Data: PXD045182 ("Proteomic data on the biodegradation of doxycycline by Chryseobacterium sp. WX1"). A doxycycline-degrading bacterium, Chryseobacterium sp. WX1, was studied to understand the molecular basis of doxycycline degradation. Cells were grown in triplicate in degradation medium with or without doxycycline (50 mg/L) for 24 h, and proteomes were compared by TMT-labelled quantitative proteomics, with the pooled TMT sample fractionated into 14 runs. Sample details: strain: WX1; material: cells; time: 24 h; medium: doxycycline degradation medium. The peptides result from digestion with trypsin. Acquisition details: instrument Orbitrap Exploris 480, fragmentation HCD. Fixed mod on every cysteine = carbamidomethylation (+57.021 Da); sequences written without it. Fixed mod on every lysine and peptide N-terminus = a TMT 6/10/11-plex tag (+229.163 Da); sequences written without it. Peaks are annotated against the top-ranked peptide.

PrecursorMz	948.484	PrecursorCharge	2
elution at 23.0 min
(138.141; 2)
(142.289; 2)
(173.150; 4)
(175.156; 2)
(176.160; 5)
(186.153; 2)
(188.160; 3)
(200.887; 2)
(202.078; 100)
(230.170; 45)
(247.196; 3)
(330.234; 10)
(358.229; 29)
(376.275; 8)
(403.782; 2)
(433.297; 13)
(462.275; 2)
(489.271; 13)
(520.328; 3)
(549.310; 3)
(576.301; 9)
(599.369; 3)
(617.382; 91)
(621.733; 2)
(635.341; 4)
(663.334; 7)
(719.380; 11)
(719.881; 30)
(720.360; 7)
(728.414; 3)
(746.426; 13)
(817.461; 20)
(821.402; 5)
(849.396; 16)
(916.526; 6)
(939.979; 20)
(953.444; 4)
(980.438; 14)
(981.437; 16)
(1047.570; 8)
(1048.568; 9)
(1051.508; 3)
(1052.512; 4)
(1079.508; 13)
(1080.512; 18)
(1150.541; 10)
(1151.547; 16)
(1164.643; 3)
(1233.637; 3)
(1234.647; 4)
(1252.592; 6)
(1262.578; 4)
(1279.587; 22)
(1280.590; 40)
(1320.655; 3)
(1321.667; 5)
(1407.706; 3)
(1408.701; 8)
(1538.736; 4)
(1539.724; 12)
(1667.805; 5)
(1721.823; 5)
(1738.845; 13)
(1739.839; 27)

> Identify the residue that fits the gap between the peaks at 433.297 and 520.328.
Spacing 87.031 -> serine (S), residue mass 87.032.

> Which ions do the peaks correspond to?
230.17 = tag ion, 330.23 = a1, 358.23 = b1, 376.28 = y1, 433.30 = y2, 489.27 = b2, 520.33 = y3, 576.30 = b3, 599.37 = y4-H2O, 617.38 = y4, 635.34 = a4, 663.33 = b4, 720.36 = b5, 728.41 = y5-H2O, 746.43 = y5, 817.46 = y6, 821.40 = a6, 849.40 = b6, 916.53 = y7, 939.98 = precursor-NH3++, 980.44 = b7, 981.44 = b7 iso1, 1047.57 = y8, 1048.57 = y8 iso1, 1051.51 = a8, 1079.51 = b8, 1150.54 = b9, 1233.64 = y10, 1234.65 = y10 iso1, 1279.59 = b10, 1320.66 = y11, 1321.67 = y11 iso1, 1407.71 = y12, 1538.74 = y13

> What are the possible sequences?
QMSSGEMVAEPSGK
Certainty: high, 99%
Other candidates: none found